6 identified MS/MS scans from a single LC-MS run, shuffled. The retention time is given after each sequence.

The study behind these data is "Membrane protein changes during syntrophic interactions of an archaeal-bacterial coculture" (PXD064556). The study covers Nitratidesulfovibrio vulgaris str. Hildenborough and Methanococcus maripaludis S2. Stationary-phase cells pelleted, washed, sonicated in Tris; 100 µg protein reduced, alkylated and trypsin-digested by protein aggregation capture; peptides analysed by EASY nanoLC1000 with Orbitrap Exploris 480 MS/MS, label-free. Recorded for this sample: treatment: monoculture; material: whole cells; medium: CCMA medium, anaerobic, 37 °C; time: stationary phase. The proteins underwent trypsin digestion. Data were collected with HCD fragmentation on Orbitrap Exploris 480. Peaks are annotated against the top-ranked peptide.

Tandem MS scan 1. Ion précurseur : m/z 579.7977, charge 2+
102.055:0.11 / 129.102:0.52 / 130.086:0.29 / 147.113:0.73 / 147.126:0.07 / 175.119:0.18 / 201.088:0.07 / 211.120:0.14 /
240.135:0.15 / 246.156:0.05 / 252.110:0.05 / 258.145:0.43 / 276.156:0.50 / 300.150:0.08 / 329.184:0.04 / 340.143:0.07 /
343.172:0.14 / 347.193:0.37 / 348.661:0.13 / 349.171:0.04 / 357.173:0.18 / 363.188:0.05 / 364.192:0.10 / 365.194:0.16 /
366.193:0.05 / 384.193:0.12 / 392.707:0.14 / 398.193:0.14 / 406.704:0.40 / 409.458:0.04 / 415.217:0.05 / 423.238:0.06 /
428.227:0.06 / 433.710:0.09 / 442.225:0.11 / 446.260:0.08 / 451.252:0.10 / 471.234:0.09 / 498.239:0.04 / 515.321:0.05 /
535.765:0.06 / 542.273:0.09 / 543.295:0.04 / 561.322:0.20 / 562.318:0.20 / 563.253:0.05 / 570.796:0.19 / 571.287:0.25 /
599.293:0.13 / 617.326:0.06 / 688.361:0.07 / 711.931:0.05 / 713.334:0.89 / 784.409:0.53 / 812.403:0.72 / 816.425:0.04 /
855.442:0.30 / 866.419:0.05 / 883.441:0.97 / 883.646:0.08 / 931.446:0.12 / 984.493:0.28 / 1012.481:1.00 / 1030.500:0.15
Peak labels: 147.113 [y1+ +K], 276.156 [y2+ +E], 347.193 [y3+ +A], 446.260 [y4+ +V], 617.326 [y6+ +GN], 688.361 [y7+ +A], 816.425 [y8+ +Q], 931.446 [y9+ +D], 343.172 [b3+ +ARD], 471.234 [b4+ +Q], 542.273 [b5+ +A], 599.293 [b6+ +G], 300.150 [b6++], 713.334 [b7+ +N], 357.173 [b7++], 812.403 [b8+ +V], 406.704 [b8++], 883.441 [b9+ +A], 442.225 [b9++], 1012.481 [b10+ +E], 129.102 [y1-H2O+], 130.086 [y1-NH3+], 258.145 [y2-H2O+], 329.184 [y3-H2O+], 535.765 [y10-NH3++], 211.120 [b2-NH3+], 348.661 [b7-NH3++], 398.193 [b8-NH3++], 866.419 [b9-NH3+], 433.710 [b9-NH3++], 498.239 [b10-NH3++], 784.409 [a8+], 855.442 [a9+], 984.493 [a10+], 570.796 [precursor-H2O++], 571.287 [precursor-NH3++], 201.088 [int(AE)], 102.055 [imm E]
Peptide call: ARDQAGNVAEK
Certainty: 0.99
tR = 7.1 min

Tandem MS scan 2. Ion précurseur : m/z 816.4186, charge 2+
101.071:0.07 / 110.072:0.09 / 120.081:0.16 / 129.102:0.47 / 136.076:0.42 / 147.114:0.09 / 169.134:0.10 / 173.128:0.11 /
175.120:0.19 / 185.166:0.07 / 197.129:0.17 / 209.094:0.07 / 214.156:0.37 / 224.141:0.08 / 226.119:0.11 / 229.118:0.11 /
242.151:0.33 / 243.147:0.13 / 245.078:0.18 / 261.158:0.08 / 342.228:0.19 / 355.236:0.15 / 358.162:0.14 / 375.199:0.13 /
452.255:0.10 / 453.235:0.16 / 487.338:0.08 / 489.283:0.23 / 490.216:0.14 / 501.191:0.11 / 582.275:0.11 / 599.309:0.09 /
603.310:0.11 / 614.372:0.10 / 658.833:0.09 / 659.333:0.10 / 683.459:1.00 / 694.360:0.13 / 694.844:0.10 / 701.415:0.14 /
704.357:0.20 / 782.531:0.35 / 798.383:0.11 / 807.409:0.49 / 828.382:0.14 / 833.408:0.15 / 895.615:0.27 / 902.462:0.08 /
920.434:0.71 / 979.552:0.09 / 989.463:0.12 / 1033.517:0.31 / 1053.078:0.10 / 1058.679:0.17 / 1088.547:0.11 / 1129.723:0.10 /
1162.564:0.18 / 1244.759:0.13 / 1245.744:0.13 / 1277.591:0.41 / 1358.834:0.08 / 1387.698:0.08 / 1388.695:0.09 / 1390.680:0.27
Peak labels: 147.114 [y1+ +K], 261.158 [y3+ +GG], 375.199 [y4+ +N], 603.310 [y6+ +ID], 704.357 [y7+ +T], 833.408 [y8+ +E], 920.434 [y9+ +S], 1033.517 [y10+ +I], 1162.564 [y11+ +E], 1277.591 [y12+ +D], 1390.680 [y13+ +I], 242.151 [b2+ +QL], 355.236 [b3+ +I], 599.309 [b5+ +DE], 129.102 [y1-H2O+], 243.147 [y3-H2O+], 224.141 [b2-H2O+], 452.255 [b4-H2O+], 453.235 [b4-NH3+], 582.275 [b5-NH3+], 101.071 [a1+], 214.156 [a2+], 807.409 [precursor-H2O++], 229.118 [int(ID)], 245.078 [int(DE)], 358.162 [int(IDE)]
Peptide call: QLIDEISETIDNGGK
Certainty: 0.90
tR = 35.2 min

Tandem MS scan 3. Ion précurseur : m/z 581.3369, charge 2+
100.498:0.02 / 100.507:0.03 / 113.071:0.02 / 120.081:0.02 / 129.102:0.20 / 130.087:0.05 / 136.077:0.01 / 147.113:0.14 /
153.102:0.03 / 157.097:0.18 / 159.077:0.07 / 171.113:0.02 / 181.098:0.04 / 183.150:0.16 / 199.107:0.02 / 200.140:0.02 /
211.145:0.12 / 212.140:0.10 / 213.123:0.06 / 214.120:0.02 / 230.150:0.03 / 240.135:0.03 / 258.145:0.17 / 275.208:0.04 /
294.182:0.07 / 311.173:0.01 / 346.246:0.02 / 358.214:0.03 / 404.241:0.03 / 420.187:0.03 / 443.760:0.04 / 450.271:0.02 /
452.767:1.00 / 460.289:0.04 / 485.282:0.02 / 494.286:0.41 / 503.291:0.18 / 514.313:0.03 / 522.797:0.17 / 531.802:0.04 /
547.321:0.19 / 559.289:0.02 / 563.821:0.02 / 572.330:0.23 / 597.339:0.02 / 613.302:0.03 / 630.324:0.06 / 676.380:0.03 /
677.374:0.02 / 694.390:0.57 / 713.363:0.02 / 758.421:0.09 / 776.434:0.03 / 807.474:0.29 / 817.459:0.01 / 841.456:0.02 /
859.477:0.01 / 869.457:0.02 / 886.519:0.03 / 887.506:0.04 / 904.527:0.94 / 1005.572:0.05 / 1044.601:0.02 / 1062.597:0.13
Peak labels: 147.113 [y1+ +K], 275.208 [y2+ +K], 346.246 [y3+ +A], 460.289 [y4+ +N], 547.321 [y5+ +S], 694.390 [y6+ +F], 807.474 [y7+ +L], 404.241 [y7++], 904.527 [y8+ +P], 452.767 [y8++], 1005.572 [y9+ +T], 503.291 [y9++], 1062.597 [y10+ +G], 531.802 [y10++], 157.097 [b2+ +VG], 258.145 [b3+ +T], 130.087 [y1-NH3+], 676.380 [y6-H2O+], 886.519 [y8-H2O+], 887.506 [y8-NH3+], 443.760 [y8-H2O++], 494.286 [y9-H2O++], 522.797 [y10-H2O++], 240.135 [b3-H2O+], 450.271 [b5-H2O+], 597.339 [b6-H2O+], 869.457 [b9-H2O+], 129.102 [a2+], 230.150 [a3+], 572.330 [precursor-H2O++], 159.077 [int(GT)], 171.113 [int(TP-CO)], 181.098 [int(TP-H2O)], 183.150 [int(PL-CO)], 199.107 [int(TP)], 200.140 [int(AK)], 211.145 [int(PL)], 358.214 [int(PLF)], 420.187 [int(FSNA)], 559.289 [int(PLFSN)], 630.324 [int(PLFSNA)], 120.081 [imm F]
Peptide call: VGTPLFSNAKK
Certainty: 0.99
tR = 15.4 min

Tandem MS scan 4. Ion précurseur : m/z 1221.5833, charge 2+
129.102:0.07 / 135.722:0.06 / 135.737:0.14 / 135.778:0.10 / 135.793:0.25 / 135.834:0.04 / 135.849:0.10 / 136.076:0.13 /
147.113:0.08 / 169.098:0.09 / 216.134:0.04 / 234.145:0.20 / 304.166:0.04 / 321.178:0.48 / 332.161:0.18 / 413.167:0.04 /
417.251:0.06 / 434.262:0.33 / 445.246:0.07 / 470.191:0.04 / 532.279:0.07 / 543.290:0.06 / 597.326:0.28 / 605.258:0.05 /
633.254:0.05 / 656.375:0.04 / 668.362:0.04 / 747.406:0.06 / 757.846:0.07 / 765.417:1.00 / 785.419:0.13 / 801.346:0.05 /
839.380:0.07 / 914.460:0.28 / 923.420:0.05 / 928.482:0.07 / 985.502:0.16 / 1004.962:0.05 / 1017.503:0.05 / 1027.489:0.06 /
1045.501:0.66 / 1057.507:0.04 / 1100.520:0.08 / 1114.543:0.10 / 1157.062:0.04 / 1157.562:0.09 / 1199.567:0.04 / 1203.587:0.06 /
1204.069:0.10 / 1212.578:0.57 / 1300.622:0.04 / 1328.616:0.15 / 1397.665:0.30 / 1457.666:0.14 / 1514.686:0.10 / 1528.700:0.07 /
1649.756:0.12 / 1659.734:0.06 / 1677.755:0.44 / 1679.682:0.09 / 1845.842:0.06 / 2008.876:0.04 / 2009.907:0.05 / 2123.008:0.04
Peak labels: 147.113 [y1+ +K], 234.145 [y2+ +S], 321.178 [y3+ +S], 434.262 [y4+ +L], 597.326 [y5+ +Y], 668.362 [y6+ +A], 765.417 [y7+ +P], 928.482 [y8+ +Y], 985.502 [y9+ +G], 1114.543 [y10+ +E], 1300.622 [y12+ +GE], 1397.665 [y13+ +P], 1528.700 [y14+ +M], 1100.520 [y20++], 1157.062 [y21++ +I], 543.290 [b5+], 656.375 [b6+ +L], 785.419 [b7+ +E], 914.460 [b8+ +E], 1045.501 [b9+ +M], 1199.567 [b11+ +PG], 1328.616 [b12+ +E], 1457.666 [b13+ +E], 1514.686 [b14+ +G], 757.846 [b14++], 1677.755 [b15+ +Y], 839.380 [b15++], 1845.842 [b17+ +PA], 923.420 [b17++], 1004.962 [b18++ +Y], 129.102 [y1-H2O+], 216.134 [y2-H2O+], 747.406 [y7-H2O+], 1027.489 [b9-H2O+], 1659.734 [b15-H2O+], 1017.503 [a9+], 1649.756 [a15+], 1212.578 [precursor-H2O++], 169.098 [int(PA)], 332.161 [int(YPA)], 413.167 [int(PGEE)], 445.246 [int(PAYL)], 470.191 [int(PGEEG)], 532.279 [int(PAYLS)], 633.254 [int(PGEEGY)], 136.076 [imm Y], 1157.562 [y21++ isotope]
Peptide call: EISGRLEEMPGEEGYPAYLSSK
Certainty: 0.99
tR = 28.1 min

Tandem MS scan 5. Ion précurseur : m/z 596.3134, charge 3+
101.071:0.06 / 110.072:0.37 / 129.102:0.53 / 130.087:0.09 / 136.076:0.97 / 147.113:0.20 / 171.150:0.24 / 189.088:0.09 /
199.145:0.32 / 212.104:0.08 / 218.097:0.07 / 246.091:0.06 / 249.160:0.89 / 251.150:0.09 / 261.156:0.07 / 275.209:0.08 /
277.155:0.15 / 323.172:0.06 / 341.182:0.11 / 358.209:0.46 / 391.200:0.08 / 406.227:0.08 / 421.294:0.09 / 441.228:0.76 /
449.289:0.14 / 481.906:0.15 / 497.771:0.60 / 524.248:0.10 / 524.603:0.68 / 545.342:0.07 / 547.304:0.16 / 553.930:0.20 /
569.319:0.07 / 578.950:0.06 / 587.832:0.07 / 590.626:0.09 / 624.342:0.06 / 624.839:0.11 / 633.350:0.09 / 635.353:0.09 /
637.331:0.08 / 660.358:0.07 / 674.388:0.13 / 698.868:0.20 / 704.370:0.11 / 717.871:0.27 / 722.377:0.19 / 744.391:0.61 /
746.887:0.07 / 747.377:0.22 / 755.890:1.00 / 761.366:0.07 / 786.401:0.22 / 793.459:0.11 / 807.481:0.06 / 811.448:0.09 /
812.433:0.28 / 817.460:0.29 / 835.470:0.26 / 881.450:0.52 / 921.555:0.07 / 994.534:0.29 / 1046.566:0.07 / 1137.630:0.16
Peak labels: 147.113 [y1+ +K], 275.209 [y2+ +K], 793.459 [y6+], 921.555 [y7+ +K], 1137.630 [y9+ +SE], 569.319 [y9++], 633.350 [y10++ +Q], 698.868 [y11++ +M], 755.890 [y12++ +N], 812.433 [y13++ +I], 277.155 [b2+ +YI], 391.200 [b3+ +N], 129.102 [y1-H2O+], 130.087 [y1-NH3+], 624.342 [y10-H2O++], 624.839 [y10-NH3++], 746.887 [y12-H2O++], 747.377 [y12-NH3++], 249.160 [a2+], 101.071 [imm Q], 136.076 [imm Y]
Peptide call: YINMQSEKYQNLKK
Certainty: 0.99
Likely co-fragmented peptide: VVIHGESLPNK (2+), giving 199.145 [b2+], 261.156 [y2+], 358.209 [y3+], 449.289 [b4+], 635.353 [b6+], 744.391 [y7+], 835.470 [b8+], 881.450 [y8+], 994.534 [y9+], 1046.566 [b10+]
tR = 14.1 min

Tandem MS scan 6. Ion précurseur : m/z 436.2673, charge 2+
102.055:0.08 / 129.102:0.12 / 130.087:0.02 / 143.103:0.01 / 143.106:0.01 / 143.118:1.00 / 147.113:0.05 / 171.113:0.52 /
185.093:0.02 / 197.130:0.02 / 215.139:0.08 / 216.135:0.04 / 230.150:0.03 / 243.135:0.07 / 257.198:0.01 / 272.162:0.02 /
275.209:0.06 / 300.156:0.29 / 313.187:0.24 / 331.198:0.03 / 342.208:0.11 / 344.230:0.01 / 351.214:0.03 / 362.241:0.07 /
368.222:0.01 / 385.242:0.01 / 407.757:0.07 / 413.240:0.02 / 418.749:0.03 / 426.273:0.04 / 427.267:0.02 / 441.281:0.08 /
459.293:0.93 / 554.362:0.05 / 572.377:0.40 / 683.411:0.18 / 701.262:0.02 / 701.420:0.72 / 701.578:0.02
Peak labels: 147.113 [y1+ +K], 275.209 [y2+ +K], 362.241 [y3+ +S], 459.293 [y4+ +P], 230.150 [y4++], 572.377 [y5+ +L], 701.420 [y6+ +E], 351.214 [y6++], 407.757 [y7++ +L], 171.113 [b2+ +GL], 300.156 [b3+ +E], 413.240 [b4+ +L], 129.102 [y1-H2O+], 130.087 [y1-NH3+], 257.198 [y2-H2O+], 344.230 [y3-H2O+], 441.281 [y4-H2O+], 554.362 [y5-H2O+], 683.411 [y6-H2O+], 342.208 [y6-H2O++], 143.118 [a2+], 272.162 [a3+], 185.093 [int(PS)], 215.139 [int(LE-CO)], 216.135 [int(SK)], 243.135 [int(LE)], 313.187 [int(PSK)], 426.273 [int(LPSK)], 102.055 [imm E]
Peptide call: GLELPSKK
Certainty: 0.99
tR = 12.4 min